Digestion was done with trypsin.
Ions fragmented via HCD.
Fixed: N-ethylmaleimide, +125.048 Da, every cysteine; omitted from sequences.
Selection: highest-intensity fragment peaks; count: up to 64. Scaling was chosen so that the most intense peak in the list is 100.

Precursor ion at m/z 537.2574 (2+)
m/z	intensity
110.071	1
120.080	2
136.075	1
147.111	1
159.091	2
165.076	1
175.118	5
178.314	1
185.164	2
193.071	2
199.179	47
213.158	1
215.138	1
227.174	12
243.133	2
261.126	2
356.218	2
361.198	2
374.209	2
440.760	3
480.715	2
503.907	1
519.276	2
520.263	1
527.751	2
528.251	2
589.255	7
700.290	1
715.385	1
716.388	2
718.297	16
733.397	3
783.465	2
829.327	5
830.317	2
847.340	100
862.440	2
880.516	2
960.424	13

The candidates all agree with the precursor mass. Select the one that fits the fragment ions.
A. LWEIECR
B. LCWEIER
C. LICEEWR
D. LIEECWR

It's D: LIEECWR.

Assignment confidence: 99%
Assigned peaks:
y1: 175.118
y2: 361.198
y3: 589.255
y4: 718.297
y5: 847.340
y6: 960.424
y6^2: 480.715
b2: 227.174
b3: 356.218
y4-18: 700.290
y5-18: 829.327
y5-17: 830.317
a2: 199.179
precursor-18^2: 528.251
int IE-28: 215.138
int IE: 243.133
immonium W: 159.091